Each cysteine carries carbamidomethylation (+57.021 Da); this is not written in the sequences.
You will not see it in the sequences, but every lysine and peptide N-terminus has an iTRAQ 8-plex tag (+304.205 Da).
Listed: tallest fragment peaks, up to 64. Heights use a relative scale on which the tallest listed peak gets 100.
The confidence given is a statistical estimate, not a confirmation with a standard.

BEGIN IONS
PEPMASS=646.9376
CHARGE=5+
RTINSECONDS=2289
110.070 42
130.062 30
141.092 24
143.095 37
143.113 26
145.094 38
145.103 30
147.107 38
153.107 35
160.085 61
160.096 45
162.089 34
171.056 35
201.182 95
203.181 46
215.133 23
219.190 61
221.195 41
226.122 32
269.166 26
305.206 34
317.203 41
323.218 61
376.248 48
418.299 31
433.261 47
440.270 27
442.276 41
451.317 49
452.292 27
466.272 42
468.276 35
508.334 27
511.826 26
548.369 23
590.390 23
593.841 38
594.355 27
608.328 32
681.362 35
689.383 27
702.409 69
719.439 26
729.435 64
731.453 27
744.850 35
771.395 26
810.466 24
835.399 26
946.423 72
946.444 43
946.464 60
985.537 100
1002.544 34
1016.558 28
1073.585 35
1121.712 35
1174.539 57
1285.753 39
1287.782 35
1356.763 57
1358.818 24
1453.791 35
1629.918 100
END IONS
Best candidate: HM(ox)DGGQIDGQEITATAVLAPWPRPPPR
P(correct): 0.90
Other contenders: none close
Modified residues: oxidation on M2 | Formula: C135[13C]7H224N41[15N]O42S | Calculated monoisotopic mass: 3229.6609 Da | Share of listed intensity explained: 29% | Bonds covered: 12 of 26 | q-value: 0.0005 | From protein: RNA-binding protein with serine-rich domain 1 (Rnps1, Q99M28) | Location: 222-248 | Taxon: Mus musculus | Stretches of unproven order: M2-Q6, I7-D8, G9-E11, T13-A14, T15-A16, P20-W21, P22-R23, P24-R27
Peaks accounted for: H immonium at 110.070; b1+ at 442.276; y4+ at 466.272; y10++ at 593.841; y6-NH3+ at 702.409; y6+ at 719.439; y13++ at 729.435; b11++ at 744.850; b6+ at 946.444; y8-NH3+ at 985.537; y8+ at 1002.544; y9+ at 1073.585; b8+ at 1174.539; y11+ at 1285.753; y15+ at 1629.918

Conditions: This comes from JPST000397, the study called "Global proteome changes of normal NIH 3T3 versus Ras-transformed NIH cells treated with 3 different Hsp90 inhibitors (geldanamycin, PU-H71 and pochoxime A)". The sample is from Mus musculus. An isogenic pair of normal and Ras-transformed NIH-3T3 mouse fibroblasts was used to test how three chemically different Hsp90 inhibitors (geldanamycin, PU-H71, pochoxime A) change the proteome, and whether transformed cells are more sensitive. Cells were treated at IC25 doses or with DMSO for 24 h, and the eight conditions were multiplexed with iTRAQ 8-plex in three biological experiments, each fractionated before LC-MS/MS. Conditions of this sample: material: cultured fibroblast cells; time: 24 h treatment; medium: DMEM with 10% fetal bovine serum; mixed in run: normal NIH-3T3 and Ras-transformed NIH-3T3 cells treated with vehicle (DMSO), geldanamycin, PU-H71 or pochoxime A. Enzyme used for proteolysis: trypsin. MS/MS acquired on TripleTOF 5600.